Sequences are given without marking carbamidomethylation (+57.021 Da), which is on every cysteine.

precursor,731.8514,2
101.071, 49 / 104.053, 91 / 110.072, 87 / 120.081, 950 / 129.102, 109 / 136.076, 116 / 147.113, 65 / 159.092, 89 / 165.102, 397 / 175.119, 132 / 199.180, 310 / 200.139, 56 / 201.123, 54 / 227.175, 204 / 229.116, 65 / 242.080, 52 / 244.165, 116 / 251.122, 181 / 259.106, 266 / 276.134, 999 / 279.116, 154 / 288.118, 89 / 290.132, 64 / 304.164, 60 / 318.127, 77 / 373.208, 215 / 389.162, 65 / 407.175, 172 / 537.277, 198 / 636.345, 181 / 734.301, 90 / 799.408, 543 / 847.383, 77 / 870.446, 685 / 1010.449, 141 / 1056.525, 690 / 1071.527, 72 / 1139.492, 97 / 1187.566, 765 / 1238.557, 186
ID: FQMWAYVYQAR - 99%
PTMs: none | Monoisotopic mass: 1461.6863 Da | Precursor mass error: +1.3 ppm | Cleavages seen: 7 of 10 | Precursor neutral mass: 1461.688 Da | Residues the ladder does not order: F1-Q2, Y8-A10
Peaks accounted for: imm. Q 101.071; imm. M 104.053; imm. F 120.081; imm. Y 136.076; imm. W 159.092; y1 175.119; b2-NH3 259.106; b2 276.134; internal-MW-CO 290.132; internal-MW 318.127; b3-H2O 389.162; b3 407.175; y4 537.277; y5 636.345; y6 799.408; y7 870.446; y8 1056.525; y9 1187.566

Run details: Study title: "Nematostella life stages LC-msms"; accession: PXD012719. Sample: Nematostella vectensis. For digestion, trypsin was used. Data acquired on Q Exactive. These are deconvoluted peaks, so an ion of higher charge, the precursor included, can appear at its 1+ m/z.